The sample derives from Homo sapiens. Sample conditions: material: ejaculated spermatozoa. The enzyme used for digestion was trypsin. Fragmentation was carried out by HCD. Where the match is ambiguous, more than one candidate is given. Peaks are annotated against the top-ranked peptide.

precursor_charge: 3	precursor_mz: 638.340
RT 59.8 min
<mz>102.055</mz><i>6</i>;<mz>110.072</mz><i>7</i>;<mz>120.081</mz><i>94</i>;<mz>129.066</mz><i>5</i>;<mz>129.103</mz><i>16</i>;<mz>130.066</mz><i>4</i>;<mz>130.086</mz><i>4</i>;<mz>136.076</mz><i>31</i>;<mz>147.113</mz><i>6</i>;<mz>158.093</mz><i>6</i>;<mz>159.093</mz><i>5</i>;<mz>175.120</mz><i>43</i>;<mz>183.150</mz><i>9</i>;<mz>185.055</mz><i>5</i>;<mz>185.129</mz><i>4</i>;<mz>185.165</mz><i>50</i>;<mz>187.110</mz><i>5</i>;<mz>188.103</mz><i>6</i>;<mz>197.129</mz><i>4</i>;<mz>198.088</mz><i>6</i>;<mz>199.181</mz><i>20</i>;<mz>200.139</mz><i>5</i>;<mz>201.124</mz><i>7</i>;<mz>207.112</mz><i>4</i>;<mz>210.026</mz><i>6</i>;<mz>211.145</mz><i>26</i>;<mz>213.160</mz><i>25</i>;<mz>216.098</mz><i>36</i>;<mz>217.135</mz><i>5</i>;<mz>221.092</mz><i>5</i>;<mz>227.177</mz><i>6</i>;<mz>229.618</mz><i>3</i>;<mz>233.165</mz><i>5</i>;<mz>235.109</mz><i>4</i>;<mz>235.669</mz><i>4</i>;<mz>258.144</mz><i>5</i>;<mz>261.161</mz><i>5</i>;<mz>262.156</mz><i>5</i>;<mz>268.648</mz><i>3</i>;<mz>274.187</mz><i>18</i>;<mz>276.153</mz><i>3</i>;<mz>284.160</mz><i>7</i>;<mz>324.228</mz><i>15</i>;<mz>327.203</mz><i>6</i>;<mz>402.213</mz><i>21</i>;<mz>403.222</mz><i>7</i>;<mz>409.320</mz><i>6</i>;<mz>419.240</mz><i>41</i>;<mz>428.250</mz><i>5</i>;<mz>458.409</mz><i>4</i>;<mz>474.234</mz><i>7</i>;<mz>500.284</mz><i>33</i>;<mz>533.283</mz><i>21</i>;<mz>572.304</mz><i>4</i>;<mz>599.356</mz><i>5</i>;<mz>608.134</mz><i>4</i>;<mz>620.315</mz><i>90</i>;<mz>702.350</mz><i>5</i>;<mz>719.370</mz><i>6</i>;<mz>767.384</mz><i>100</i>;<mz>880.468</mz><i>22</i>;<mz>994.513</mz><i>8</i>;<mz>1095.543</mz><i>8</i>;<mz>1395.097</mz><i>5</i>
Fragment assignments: 120.081 = imm F, 158.093 = y1-NH3, 175.120 = y1, 185.165 = a2, 188.103 = int NT-CO, 198.088 = int NT-H2O, 201.124 = int VT, 207.112 = int FS-CO, 213.160 = b2, 216.098 = int NT, 233.165 = int LF-CO, 235.109 = int FS, 258.144 = int GVT, 261.161 = int LF, 327.203 = b3, 402.213 = y3-NH3, 419.240 = y3, 428.250 = b4, 533.283 = y4, 620.315 = y5, 702.350 = b7-NH3, 719.370 = b7, 767.384 = y6, 880.468 = y7, 994.513 = y8
Ranking: {"LVNTFSGVTNLFSNPFR": 0.90}
Modifications: none
Formula: C88H133N23O25
Theoretical neutral mass: 1911.9843 Da
Share of listed intensity explained: 66%
From protein: 85/88 kDa calcium-independent phospholipase A2 (PLA2G6, O60733)
Location: 7-23
Taxon: Homo sapiens